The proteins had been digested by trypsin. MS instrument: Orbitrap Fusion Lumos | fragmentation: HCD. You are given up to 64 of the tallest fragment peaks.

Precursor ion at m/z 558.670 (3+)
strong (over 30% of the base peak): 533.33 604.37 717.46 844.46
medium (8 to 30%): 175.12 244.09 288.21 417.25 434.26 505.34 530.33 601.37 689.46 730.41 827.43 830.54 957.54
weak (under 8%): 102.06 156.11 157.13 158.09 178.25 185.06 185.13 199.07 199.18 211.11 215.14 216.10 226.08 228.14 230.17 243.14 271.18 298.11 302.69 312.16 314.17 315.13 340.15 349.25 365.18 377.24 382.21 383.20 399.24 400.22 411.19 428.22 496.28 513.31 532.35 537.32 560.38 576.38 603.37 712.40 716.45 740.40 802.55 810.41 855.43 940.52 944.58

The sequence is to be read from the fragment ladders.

The precursor's neutral mass is 1672.988 Da, given m/z 558.670 and charge 3+.

Start at 19.018 (water plus a proton) and follow the y series from the C-terminus:
y1 175.12: +156.10 = R
y2 288.21: +113.09 = L/I
y3 417.25: +129.04 = E
y4 530.33: +113.08 = L/I
y5 601.37: +71.04 = A
y6 730.41: +129.04 = E
y7 844.46: +114.05 = N
y8 957.54: +113.08 = L/I
Spacing between the final y ion and MH+: 716.46 = a stretch of undetermined residues

Series: b; read from: N-terminus; start: a proton (1.007):
b1 377.24: +376.23 = F with the terminal +229.16
b2 434.26: +57.02 = G
b3 533.33: +99.07 = V
b4 604.37: +71.04 = A
b5 717.46: +113.09 = L/I
b6 830.54: +113.08 = L/I
b7 944.58: +114.04 = N

For the matched peptide, (+229.16)-FGVALLNEALELR, the calculated mass is 1672.971 Da. Telling L from I takes more than these masses.

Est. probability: 99%
Explained peaks: 604.37 b(4), 717.46 b(5), 533.33 b(3), 844.46 y(7), 288.21 y(2), 601.37 y(5), 530.33 y(4), 175.12 y(1), 730.41 y(6), 434.26 b(2), 417.25 y(3), 505.34 a(3), 689.46 a(5), 827.43 y(7)-NH3, 244.09 internal NE, 957.54 y(8), 830.54 b(6), 576.38 a(4), 940.52 y(8)-NH3, 271.18 y(2)-NH3, 315.13 internal NEA, 230.17 intact tag, 158.09 y(1)-NH3, 243.14 internal LE, 226.08 internal NE-H2O, 228.14 internal LN, 712.40 y(6)-H2O, 377.24 b(1), 944.58 b(7), 157.13 internal AL-CO, 185.13 internal AL, 314.17 internal EAL, 216.10 internal NE-CO, 399.24 y(3)-H2O, 102.06 immonium E, 400.22 y(3)-NH3, 513.31 y(4)-NH3, 349.25 a(1), 215.14 internal LE-CO, 428.22 internal LNEA, 802.55 a(6)